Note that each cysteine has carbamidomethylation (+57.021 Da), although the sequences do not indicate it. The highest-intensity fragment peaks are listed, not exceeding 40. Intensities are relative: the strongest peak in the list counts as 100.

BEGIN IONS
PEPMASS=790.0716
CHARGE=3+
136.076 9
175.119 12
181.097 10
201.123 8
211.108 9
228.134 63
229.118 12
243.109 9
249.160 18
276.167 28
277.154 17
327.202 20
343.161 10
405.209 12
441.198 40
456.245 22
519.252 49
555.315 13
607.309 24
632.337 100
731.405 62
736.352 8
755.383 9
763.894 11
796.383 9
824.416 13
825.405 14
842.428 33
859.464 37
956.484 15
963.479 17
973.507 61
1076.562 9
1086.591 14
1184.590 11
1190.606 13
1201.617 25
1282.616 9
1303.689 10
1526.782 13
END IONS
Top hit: LNVEVDTAPT[Formyl]VDLNQVLNETR, fairly high
Formula: C100H166N28O38
Theoretical neutral mass: 2367.1918 Da
Precursor error: +0.5 ppm
Explained intensity: 84%
Precursor neutral mass: 2367.193 Da
Residues the ladder does not order: L1-N2, D6-A8, P9-V11
Peak identities: y1 (175.119), internal-VE-28 (201.123), b2-17 (211.108), b2 (228.134), internal-VE (229.118), internal-NQ (243.109), y2 (276.167), b3 (327.202), internal-NVE (343.161), y3 (405.209), internal-PT[Formyl]VD (441.198), b4 (456.245), y4 (519.252), b5 (555.315), y5 (632.337), y6 (731.405), y13-17^2 (755.383), y13^2 (763.894), b8-18 (824.416), b8-17 (825.405), b8 (842.428), y7 (859.464), y8-17 (956.484), y8 (973.507), y9 (1086.591), y10-17 (1184.590), y10 (1201.617), b12 (1282.616), y13 (1526.782)

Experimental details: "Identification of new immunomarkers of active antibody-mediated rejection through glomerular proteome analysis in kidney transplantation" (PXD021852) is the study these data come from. In terms of species, the sample is from Homo sapiens. Conditions of this sample: material: laser-microdissected glomeruli from FFPE kidney allograft biopsy. Peptides were generated by digestion with trypsin. Instrument = Orbitrap Fusion Lumos.